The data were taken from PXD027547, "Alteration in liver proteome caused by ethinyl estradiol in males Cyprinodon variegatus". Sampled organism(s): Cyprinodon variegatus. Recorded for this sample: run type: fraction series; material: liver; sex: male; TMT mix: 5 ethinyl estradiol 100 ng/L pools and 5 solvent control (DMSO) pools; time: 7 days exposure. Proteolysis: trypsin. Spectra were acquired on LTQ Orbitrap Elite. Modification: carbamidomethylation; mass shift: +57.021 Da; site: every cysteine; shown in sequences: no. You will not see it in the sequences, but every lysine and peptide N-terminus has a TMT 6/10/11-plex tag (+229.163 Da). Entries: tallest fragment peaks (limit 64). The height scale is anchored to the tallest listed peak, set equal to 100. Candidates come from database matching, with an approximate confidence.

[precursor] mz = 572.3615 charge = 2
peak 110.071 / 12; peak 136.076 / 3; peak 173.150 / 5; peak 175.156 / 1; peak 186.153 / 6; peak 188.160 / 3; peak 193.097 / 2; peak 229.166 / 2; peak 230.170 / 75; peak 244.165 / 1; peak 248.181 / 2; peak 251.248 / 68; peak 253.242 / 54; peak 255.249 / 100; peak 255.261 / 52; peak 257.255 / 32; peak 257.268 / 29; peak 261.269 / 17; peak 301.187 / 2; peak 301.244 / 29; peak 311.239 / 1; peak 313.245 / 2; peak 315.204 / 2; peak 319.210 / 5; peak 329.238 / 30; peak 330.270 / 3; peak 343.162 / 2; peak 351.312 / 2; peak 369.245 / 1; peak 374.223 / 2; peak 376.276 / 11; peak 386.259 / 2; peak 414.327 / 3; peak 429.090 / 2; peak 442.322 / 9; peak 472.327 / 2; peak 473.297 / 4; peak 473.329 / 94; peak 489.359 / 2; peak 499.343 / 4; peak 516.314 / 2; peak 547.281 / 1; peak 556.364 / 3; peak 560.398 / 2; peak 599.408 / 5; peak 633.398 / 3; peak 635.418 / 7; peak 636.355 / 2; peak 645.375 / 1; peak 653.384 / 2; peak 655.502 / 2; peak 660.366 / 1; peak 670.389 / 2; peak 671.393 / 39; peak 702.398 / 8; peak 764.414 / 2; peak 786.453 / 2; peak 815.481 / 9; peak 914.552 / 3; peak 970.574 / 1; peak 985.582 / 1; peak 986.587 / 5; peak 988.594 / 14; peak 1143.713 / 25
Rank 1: VIGGDPK, 99%
Calculated monoisotopic mass: 1142.7065 Da; Intensity explained: 42%; Backbone bonds with an ion: 6 of 6; Taxon: Cyprinodon variegatus; Neutral mass: 1142.708 Da; Order taken from the database: none
Identified fragments: 230.170: intact tag, 301.244: a1, 329.238: b1, 343.162: internal IGGD, 376.276: y1, 414.327: a2, 442.322: b2, 473.329: y2, 499.343: b3, 556.364: b4, 645.375: y4, 653.384: b5-H2O, 671.393: b5, 702.398: y5, 815.481: y6, 1143.713: precursor